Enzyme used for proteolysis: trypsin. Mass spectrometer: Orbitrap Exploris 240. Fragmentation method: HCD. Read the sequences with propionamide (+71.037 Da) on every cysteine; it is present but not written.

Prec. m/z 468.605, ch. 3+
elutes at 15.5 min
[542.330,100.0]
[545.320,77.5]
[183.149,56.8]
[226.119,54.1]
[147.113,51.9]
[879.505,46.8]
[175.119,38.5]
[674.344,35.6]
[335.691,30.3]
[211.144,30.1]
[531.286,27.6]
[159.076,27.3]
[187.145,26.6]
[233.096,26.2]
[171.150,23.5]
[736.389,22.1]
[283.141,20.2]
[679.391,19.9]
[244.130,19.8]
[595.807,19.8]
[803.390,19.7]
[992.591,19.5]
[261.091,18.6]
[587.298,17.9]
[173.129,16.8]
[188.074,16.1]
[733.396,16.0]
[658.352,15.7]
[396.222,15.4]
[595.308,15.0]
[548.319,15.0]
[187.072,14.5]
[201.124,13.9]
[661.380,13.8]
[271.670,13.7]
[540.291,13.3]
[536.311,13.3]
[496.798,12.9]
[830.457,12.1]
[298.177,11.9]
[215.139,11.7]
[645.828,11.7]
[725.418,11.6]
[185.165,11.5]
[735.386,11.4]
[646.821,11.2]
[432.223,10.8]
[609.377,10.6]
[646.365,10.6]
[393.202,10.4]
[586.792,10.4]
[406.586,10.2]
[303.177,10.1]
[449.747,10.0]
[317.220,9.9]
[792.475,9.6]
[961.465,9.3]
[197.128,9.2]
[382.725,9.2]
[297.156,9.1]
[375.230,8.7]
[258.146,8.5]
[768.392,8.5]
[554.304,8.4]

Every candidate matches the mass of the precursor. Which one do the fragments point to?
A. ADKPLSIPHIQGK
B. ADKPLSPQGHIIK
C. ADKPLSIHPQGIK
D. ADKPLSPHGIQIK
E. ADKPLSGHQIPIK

Result: C, ADKPLSIHPQGIK.

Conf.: 99%
Peaks accounted for: 147.11 [y1]; 159.08 [a2]; 187.07 [b2]; 271.67 [y5 2+]; 283.14 [PQG internal]; 297.16 [b3-H2O]; 298.18 [PLS internal]; 317.22 [y3]; 396.22 [PQGI internal]; 406.59 [y11 3+]; 496.80 [y9 2+]; 536.31 [y10-H2O 2+]; 542.33 [y5]; 545.32 [y10 2+]; 548.32 [PLSIH internal]; 595.31 [b6-NH3]; 609.38 [y11 2+]; 679.39 [y6]; 725.42 [b7]; 792.48 [y7]; 879.51 [y8]; 992.59 [y9]